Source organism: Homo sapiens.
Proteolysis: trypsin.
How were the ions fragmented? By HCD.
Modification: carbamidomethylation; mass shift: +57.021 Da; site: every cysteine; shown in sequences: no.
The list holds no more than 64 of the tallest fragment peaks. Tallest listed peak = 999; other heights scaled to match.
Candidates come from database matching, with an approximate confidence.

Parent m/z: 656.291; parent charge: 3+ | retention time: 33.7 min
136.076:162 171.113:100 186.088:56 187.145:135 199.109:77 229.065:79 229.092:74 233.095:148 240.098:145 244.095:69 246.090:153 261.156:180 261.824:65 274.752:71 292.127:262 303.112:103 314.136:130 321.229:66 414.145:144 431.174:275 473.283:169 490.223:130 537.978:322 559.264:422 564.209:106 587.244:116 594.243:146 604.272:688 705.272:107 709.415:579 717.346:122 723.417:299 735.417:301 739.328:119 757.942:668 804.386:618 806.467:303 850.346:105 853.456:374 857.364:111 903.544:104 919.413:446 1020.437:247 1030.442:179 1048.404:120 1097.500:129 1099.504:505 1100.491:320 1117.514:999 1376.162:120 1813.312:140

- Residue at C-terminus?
  Residue: lysine (K).

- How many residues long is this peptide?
  It has 17 residues.

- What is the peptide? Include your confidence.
  MNGQYQQPTDSLNNDNK - near certain, 99%

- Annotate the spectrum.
  1117.51 y10; 604.27 y5; 804.39 y7; 1099.50 y10-H2O; 919.41 y8; 559.26 y10²⁺; 1100.49 y10-NH3; 431.17 b4; 261.16 y2; 1030.44 b9-H2O; 136.08 immonium Y; 246.09 b2; 594.24 b5; 414.15 b4-NH3; 490.22 y4; 314.14 internal-PTD; 717.35 y6; 587.24 y5-NH3; 705.27 b6-NH3; 850.35 b7; 303.11 b3; 171.11 internal-PT-CO; 229.07 b2-NH3; 199.11 internal-PT; 229.09 internal-NN; 186.09 internal-GQ

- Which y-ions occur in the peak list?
  y2, y4, y5, y6, y7, y8 and y10.

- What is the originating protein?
  Ubiquitin carboxyl-terminal hydrolase 22 (USP22, Q9UPT9), residues 446 to 462.

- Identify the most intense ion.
  The m/z 1117.514 peak is y10, meaning the last 10 residues (PTDSLNNDNK), charge 1+.

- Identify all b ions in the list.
  b2, b3, b4, b5 and b7.